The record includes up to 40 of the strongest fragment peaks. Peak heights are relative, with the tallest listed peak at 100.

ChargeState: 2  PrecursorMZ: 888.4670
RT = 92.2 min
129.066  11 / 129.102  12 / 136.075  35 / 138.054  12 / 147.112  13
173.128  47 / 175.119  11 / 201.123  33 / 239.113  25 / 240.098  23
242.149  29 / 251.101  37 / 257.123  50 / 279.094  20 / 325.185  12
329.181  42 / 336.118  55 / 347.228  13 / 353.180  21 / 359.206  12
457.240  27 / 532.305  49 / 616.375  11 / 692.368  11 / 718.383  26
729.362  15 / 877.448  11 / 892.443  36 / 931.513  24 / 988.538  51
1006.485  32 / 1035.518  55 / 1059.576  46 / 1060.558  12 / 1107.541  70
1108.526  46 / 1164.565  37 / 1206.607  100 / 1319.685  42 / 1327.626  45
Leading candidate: SIQQIVTNSSWGQSIK
Certainty: confident
Elemental formula: C77H126N22O26
Theoretical neutral mass: 1774.9214 Da
Backbone bonds with an ion: 11 of 15
Neutral mass: 1774.919 Da
Fragment assignments:
129.066  11 n/a / 129.102  12 y1-H2O / 136.075  35 n/a / 138.054  12 n/a / 147.112  13 y1
173.128  47 a2 / 175.119  11 n/a / 201.123  33 b2 / 239.113  25 n/a / 240.098  23 n/a
242.149  29 internal-IQ / 251.101  37 n/a / 257.123  50 internal-QQ / 279.094  20 n/a / 325.185  12 n/a
329.181  42 b3 / 336.118  55 n/a / 347.228  13 y3 / 353.180  21 n/a / 359.206  12 n/a
457.240  27 b4 / 532.305  49 y5 / 616.375  11 n/a / 692.368  11 n/a / 718.383  26 y6
729.362  15 n/a / 877.448  11 n/a / 892.443  36 y8 / 931.513  24 n/a / 988.538  51 n/a
1006.485  32 y9 / 1035.518  55 n/a / 1059.576  46 n/a / 1060.558  12 n/a / 1107.541  70 y10
1108.526  46 n/a / 1164.565  37 n/a / 1206.607  100 y11 / 1319.685  42 y12 / 1327.626  45 n/a

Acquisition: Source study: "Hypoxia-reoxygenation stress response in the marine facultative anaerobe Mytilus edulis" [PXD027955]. In terms of species, the sample is from Mytilus edulis. Recorded for this sample: material: digestive gland mitochondria; extract: phosphoprotein enrichment; treatment: normoxic control. Protein digestion was performed with trypsin. Acquisition was done on Q Exactive.